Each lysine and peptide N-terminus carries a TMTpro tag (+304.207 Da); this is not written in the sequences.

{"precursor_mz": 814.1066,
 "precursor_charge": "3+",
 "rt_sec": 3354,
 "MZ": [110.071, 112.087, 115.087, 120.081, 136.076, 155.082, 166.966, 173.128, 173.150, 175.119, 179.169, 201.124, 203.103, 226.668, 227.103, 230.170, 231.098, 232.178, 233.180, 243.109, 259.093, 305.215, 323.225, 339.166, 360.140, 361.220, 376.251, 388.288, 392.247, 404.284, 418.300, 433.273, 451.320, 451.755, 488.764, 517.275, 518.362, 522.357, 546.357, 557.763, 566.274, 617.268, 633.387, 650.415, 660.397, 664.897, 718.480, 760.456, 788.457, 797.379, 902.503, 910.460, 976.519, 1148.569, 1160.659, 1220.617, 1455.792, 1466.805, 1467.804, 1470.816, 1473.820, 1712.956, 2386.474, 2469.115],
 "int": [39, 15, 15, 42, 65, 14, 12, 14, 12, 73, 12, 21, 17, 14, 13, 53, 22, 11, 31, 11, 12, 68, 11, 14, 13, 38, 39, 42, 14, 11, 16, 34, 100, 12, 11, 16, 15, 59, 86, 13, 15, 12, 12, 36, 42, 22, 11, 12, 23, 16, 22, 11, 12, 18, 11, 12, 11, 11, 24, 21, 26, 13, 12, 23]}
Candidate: AGINQNMDAVTEELQAK
Probability: 0.99
Competing matches: n/a
Modifications: only the fixed ones | Formula: C91[13C]14H176N24[15N]4O35S | Precursor error: +2.3 ppm | Protein: Microtubule-actin cross-linking factor 1, isoforms 1/2/3/4/5 (MACF1, Q9UPN3) | Location: 4990-5006 | Precursor neutral mass: 2439.298 Da | Order not shown by the fragments: M7-D8, A9-L14
Assignments:
  305.215 whole tag
  360.140 internal TEE
  376.251 b1
  433.273 b2
  451.320 y1
  518.362 a3
  522.357 y2
  546.357 b3
  633.387 y3-NH3
  650.415 y3
  660.397 b4
  788.457 b5
  902.503 b6
  1148.569 b8

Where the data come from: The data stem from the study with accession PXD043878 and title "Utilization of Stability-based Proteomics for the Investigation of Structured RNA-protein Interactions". Material from Homo sapiens was analysed. Conditions of this sample: strain: LNCaP; material: nuclear lysate. Proteolysis was carried out with trypsin. The instrument in this experiment was Orbitrap Exploris 480; ions were fragmented by HCD.